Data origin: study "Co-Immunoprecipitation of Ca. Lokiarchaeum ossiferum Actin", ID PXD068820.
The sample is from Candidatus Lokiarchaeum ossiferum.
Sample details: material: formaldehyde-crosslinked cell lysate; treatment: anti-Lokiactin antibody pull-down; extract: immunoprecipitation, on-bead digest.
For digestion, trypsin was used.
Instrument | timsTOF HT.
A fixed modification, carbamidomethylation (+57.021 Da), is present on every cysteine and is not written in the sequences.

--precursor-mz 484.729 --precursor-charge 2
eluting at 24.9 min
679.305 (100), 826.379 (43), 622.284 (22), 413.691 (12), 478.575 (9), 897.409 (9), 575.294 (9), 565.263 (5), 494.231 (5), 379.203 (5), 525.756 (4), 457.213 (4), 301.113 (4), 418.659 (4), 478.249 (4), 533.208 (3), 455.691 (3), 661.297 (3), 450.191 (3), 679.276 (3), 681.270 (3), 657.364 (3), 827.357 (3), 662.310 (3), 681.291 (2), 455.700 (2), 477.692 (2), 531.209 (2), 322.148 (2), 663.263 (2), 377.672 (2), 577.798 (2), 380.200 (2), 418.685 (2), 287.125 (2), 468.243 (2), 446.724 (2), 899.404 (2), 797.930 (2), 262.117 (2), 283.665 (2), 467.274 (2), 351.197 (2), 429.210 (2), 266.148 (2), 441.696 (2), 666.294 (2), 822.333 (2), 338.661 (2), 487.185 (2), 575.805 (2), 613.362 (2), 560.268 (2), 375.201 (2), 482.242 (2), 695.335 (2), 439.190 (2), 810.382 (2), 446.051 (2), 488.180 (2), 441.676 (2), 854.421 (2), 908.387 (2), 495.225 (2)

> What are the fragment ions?
| m/z | ion |
|---|---|
| 379.203 | y3 |
| 494.231 | y4 |
| 565.263 | y5 |
| 622.284 | y6 |
| 679.305 | y7 |
| 826.379 | y8 |
| 413.691 | y8^2 |
| 897.409 | y9 |
| 822.333 | b9 |
| 661.297 | y7-18 |
| 457.213 | b6-18 |
| 262.117 | internal FGG |
| 301.113 | internal GGAD |

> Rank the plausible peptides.
AAFGGADTMK (0.99)

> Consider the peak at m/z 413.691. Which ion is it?
The peak at m/z 413.691 is the ion y8^2, which here means the last 8 residues (FGGADTMK), charge 2+.

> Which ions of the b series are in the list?
b9.

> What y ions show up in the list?
y3, y4, y5, y6, y7, y8 and y9.

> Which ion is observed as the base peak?
For m/z 679.305, the assignment is y7: the last 7 residues (GGADTMK), charge 1+.